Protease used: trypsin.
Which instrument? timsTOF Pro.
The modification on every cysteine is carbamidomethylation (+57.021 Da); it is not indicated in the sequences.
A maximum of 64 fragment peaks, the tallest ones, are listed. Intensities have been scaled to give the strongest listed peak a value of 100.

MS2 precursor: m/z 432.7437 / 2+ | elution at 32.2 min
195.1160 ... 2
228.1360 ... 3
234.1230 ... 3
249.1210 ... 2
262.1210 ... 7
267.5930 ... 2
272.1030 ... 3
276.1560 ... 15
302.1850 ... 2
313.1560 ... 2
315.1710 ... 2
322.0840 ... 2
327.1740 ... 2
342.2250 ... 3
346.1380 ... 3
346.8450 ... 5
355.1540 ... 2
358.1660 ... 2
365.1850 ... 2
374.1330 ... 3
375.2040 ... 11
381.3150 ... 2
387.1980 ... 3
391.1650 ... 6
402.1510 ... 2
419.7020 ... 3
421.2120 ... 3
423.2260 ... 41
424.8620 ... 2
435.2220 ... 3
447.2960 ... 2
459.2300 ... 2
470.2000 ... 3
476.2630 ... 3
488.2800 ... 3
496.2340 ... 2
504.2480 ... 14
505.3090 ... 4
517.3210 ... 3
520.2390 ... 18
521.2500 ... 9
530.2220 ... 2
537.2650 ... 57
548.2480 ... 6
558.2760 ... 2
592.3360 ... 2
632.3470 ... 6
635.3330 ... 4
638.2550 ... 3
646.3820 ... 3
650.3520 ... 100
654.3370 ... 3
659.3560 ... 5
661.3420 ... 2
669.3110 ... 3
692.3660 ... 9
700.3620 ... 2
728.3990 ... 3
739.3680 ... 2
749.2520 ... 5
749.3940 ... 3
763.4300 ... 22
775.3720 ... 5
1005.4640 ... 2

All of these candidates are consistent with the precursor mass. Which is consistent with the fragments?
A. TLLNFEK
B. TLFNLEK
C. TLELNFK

Choose A, TLLNFEK. Matched b and y ions by option: 5 for A, 3 for B and 2 for C.

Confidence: 0.99
Matched peaks: 650.3520 y5 | 537.2650 y4 | 423.2260 y3 | 763.4300 y6 | 520.2390 y4-NH3 | 276.1560 y2 | 504.2480 LNFE internal | 375.2040 LNF internal | 262.1210 NF internal | 632.3470 y5-H2O | 391.1650 NFE internal | 228.1360 LN internal | 234.1230 NF-CO internal | 700.3620 b6-H2O